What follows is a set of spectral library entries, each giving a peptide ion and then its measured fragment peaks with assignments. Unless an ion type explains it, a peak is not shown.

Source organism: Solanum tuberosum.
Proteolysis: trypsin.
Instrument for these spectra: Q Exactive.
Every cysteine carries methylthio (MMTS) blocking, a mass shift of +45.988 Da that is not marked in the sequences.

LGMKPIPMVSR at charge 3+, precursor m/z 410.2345
104.0548 | 22 "Imm-M"
112.0860 | 9 "Imm-R-NH3"
143.1174 | 16 "a2"
153.1032 | 21 "b2-H2O"
157.1072 | 9 "y1-H2O"
158.0926 | 15 "y1-NH3"
171.1104 | 21 "b2"
175.1198 | 66 "y1"
245.1284 | 22 "y2-NH3"
262.1517 | 26 "y2"
295.1623 | 18 "y5++"
361.2199 | 70 "y3"
414.2169 | 10 "int(GMKP)"
492.2604 | 81 "y4"
499.3071 | 36 "a5"
527.3026 | 18 "b5"
572.2870 | 9 "y5-NH3"
589.3126 | 100 "y5"
640.3845 | 30 "b6"
799.4498 | 67 "y7"
Estimated probability: 99%

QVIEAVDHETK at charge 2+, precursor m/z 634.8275
102.0544 | 8 "Imm-E"
110.0730 | 27 "Imm-H"
147.1109 | 20 "y1"
200.1398 | 100 "a2"
210.1238 | 44 "b2-H2O"
211.1074 | 8 "b2-NH3"
228.1349 | 42 "b2"
243.1343 | 22 "int(IE)"
248.1570 | 23 "y2"
314.1728 | 8 "int(IEA)"
323.2046 | 13 "b3-H2O"
324.1920 | 18 "b3-NH3"
359.1941 | 12 "y3-H2O"
377.2039 | 9 "y3"
382.1362 | 12 "int(DHE)"
452.2472 | 11 "b4-H2O"
453.2343 | 7 "b4-NH3"
455.7172 | 7 "y8-H2O++"
481.2037 | 6 "int(VDHE)"
496.2514 | 8 "y4-H2O"
502.2496 | 6 "b9-H2O++"
514.2628 | 43 "y4"
611.2768 | 6 "y5-H2O"
625.8206 | 19 "prec-H2O++"
629.2885 | 25 "y5"
728.3569 | 20 "y6"
737.3804 | 13 "b7-H2O"
799.3943 | 41 "y7"
910.4259 | 17 "y8-H2O"
928.4368 | 37 "y8"
1023.5104 | 8 "y9-H2O"
1041.5210 | 46 "y9"
Estimated probability: 99%

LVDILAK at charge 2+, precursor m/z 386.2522
130.0858 | 14 "y1-NH3"
147.1136 | 31 "y1"
185.1640 | 100 "a2"
200.1404 | 10 "y2-H2O"
201.1246 | 29 "y2-NH3"
213.1602 | 12 "b2"
218.1506 | 48 "y2"
229.1190 | 40 "int(DI)"
328.1870 | 20 "b3"
331.2343 | 28 "y3"
342.2028 | 28 "int(DIL)"
441.2719 | 4 "b4"
444.3186 | 14 "y4"
559.3453 | 46 "y5"
658.4132 | 20 "y6"
Estimated probability: 98%